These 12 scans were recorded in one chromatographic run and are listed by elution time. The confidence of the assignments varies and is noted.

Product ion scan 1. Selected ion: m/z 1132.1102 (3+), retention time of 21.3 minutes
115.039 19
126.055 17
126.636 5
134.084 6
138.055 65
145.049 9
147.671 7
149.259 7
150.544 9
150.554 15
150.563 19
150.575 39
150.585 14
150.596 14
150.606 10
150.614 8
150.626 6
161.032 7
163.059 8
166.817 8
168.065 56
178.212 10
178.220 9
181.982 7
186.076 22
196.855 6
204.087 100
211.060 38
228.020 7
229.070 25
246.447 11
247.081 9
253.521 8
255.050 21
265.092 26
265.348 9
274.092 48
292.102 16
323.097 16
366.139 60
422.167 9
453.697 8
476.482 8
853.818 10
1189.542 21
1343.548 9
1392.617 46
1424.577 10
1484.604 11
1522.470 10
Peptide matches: not identified
Observed mass: 3393.309 Da

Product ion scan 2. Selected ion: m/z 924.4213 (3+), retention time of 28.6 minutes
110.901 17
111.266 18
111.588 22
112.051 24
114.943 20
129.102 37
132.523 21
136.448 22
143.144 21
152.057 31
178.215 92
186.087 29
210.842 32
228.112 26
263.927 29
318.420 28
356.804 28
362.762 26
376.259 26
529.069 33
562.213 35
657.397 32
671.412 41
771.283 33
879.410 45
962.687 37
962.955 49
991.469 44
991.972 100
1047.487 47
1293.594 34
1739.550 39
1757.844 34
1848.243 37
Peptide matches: unassigned
Observed mass: 2770.242 Da

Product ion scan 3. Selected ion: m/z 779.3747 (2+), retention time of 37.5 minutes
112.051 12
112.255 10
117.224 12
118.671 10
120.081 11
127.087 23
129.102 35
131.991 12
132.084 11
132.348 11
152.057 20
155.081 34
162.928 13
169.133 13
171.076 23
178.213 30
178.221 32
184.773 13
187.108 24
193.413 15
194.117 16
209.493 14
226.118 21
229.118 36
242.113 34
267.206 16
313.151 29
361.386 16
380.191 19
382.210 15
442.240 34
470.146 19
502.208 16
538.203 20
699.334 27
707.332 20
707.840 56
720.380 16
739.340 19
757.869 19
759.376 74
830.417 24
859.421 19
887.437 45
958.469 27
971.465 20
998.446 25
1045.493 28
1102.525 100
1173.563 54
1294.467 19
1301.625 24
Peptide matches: not identified
Observed mass: 1556.735 Da

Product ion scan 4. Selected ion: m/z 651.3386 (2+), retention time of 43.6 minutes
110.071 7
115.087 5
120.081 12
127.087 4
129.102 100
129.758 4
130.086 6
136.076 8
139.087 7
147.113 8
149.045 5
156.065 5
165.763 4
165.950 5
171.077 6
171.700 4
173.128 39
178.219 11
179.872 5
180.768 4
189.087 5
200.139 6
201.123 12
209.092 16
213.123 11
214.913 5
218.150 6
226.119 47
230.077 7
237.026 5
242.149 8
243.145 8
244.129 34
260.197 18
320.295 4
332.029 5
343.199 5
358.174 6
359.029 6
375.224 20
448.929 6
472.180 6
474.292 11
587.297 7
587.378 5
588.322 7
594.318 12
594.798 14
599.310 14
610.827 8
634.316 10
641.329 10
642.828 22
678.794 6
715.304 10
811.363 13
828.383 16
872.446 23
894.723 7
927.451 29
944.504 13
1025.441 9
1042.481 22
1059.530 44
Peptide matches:
#1 NKDNNEIVDKI (confidence 99%)
Explained intensity: 39% | Observed mass: 1300.663 Da
Fragment assignments: 226.119 = b2-NH3, 1059.530 = y9, 927.451 = b8, 1042.481 = b9, 642.828 = p-NH3^2, 375.224 = y3, 260.197 = y2, 828.383 = b7, 944.504 = y8, 811.363 = b7-NH3, 594.318 = y10^2, 474.292 = y4, 715.304 = b6, 1025.441 = b9-NH3, 243.145 = b2, 358.174 = b3, 343.199 = internal VDK, 587.378 = y5

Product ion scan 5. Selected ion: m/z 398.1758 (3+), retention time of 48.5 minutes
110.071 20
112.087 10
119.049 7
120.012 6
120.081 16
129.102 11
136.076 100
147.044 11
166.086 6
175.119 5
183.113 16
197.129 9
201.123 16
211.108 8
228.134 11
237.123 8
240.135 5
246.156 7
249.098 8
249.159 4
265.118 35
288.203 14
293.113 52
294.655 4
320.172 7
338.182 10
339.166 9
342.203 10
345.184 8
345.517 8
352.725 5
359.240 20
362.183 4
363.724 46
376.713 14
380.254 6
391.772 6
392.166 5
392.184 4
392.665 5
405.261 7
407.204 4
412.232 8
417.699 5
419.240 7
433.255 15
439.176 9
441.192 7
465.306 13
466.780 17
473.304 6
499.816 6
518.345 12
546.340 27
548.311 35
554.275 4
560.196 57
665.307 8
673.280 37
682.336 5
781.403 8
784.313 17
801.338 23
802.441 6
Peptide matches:
#1 RYSCYQELM (confidence 65%)
Observed mass: 1191.506 Da
Fragment assignments: 136.076 = immonium Y, 673.280 = b5, 801.338 = b6, 784.313 = b6-NH3, 112.087 = immonium R-NH3, 665.307 = y5-H2O, 320.172 = b2, 392.665 = b6-NH3^2, 392.166 = p-H2O^3, 407.204 = b3, 392.184 = y3

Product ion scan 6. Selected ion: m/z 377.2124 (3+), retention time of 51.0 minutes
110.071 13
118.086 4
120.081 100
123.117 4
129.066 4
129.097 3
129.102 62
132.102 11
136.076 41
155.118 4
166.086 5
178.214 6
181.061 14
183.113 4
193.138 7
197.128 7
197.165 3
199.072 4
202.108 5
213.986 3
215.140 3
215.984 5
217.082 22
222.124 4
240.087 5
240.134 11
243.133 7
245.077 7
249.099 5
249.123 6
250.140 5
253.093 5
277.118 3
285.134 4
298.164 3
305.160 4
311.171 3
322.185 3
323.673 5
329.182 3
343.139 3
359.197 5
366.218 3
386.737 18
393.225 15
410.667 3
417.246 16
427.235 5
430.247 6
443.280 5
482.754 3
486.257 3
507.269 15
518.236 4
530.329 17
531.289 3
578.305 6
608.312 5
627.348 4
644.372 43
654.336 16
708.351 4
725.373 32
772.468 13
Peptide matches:
#1 DEIKNLREL (confidence 98%)
Explained intensity: 25% | Observed mass: 1128.615 Da
Fragment assignments: 644.372 = y5, 217.082 = a2, 386.737 = y6^2, 530.329 = y4, 417.246 = y3, 772.468 = y6, 132.102 = y1, 245.077 = b2, 243.133 = y2-H2O, 443.280 = y7^2, 627.348 = y5-NH3, 486.257 = b4

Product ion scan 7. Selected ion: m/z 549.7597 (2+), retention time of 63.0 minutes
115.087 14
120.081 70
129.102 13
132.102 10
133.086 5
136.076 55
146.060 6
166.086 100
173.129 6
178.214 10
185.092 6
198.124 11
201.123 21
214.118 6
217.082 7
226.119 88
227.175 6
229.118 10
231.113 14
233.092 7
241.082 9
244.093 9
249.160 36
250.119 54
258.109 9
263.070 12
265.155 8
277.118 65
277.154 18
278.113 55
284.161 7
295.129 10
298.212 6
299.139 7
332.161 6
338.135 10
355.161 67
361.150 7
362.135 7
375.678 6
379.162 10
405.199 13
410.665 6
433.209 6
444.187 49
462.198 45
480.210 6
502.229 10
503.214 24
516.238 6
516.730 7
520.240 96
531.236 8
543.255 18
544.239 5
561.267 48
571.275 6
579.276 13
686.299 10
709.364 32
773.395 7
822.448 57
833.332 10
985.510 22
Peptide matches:
#1 NYTTVPQEF (confidence 98%)
Explained intensity: 63% | Observed mass: 1097.505 Da
Fragment assignments: 166.086 = y1, 520.240 = y4, 226.119 = internal PQ, 120.081 = immonium F, 355.161 = internal PQE, 277.118 = y2-H2O, 136.076 = immonium Y, 278.113 = b2, 250.119 = a2, 561.267 = b5-H2O, 462.198 = b4-H2O, 503.214 = y4-NH3, 201.123 = internal TV, 579.276 = b5, 198.124 = internal PQ-CO, 502.229 = y4-H2O, 295.129 = y2, 379.162 = b3, 258.109 = internal QE, 362.135 = b3-NH3, 361.150 = b3-H2O, 480.210 = b4, 173.129 = internal TV-CO

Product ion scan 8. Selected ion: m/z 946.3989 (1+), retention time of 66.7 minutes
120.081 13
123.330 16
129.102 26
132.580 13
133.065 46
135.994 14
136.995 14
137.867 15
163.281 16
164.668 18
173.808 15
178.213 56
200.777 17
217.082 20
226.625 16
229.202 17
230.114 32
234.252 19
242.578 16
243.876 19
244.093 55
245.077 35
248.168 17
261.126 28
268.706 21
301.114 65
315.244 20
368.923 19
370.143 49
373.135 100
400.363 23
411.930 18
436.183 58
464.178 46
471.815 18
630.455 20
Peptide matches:
#1 NEGYIM(+15.99)GF (confidence 90%)
Explained intensity: 29% | Observed mass: 945.392 Da
Fragment assignments: 301.114 = b3, 436.183 = a4, 244.093 = b2, 370.143 = y3, 464.178 = b4, 120.081 = immonium F

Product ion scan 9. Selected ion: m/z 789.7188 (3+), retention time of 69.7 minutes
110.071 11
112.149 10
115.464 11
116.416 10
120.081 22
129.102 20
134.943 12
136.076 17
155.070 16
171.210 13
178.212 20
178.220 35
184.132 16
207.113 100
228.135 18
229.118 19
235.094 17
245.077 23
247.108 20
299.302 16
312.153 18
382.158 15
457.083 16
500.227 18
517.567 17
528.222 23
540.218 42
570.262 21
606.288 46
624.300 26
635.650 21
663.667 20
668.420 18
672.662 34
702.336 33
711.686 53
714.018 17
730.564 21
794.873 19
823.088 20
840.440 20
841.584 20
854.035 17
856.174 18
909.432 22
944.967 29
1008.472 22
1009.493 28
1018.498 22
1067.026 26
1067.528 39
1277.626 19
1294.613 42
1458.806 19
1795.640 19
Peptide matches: none found
Observed mass: 2366.135 Da

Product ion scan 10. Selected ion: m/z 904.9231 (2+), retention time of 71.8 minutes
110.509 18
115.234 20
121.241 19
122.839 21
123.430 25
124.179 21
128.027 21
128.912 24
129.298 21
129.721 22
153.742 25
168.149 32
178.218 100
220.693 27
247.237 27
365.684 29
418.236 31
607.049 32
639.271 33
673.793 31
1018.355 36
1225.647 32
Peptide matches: unidentified
Observed mass: 1807.832 Da

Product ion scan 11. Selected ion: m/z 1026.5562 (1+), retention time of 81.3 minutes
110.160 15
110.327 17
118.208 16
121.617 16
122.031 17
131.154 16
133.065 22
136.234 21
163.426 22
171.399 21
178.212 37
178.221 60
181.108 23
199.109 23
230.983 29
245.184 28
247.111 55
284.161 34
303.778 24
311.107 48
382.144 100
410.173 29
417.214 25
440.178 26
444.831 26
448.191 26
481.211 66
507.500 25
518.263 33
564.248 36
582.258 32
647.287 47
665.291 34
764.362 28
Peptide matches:
#1 AYM(+15.99)VTTVLL (confidence 95%)
Explained intensity: 38% | Observed mass: 1025.549 Da
Fragment assignments: 382.144 = b3, 481.211 = b4, 564.248 = b5-H2O, 665.291 = b6-H2O, 518.263 = b5-CH4SO, 582.258 = b5, 410.173 = internal YM(+15.99)V, 764.362 = b7-H2O, 245.184 = y2, 417.214 = b4-CH4SO

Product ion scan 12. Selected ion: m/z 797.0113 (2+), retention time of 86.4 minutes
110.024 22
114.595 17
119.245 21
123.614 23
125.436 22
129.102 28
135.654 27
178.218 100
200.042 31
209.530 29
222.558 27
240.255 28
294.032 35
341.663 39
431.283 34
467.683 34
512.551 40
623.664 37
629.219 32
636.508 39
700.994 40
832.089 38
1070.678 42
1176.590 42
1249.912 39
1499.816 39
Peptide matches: not identified
Observed mass: 1592.008 Da

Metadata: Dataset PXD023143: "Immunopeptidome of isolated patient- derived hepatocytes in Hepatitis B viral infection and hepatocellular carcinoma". This sample is of Homo sapiens origin. The study maps HLA class I peptides presented by primary hepatocytes isolated from liver tissue of patients with HBV infection and/or hepatocellular carcinoma, to find HBV-derived and tumour-associated antigen peptides for immunotherapy. Hepatocytes from tumour-free and tumour tissues were isolated without perfusion, HLA-I complexes were immunoprecipitated, and the eluted peptides were identified by LC-MS/MS. Experimental condition: extract: HLA-I bound peptides (immunoprecipitation). Data were acquired on peptides that had not been treated with a protease. These are HCD spectra acquired on Orbitrap Fusion Lumos.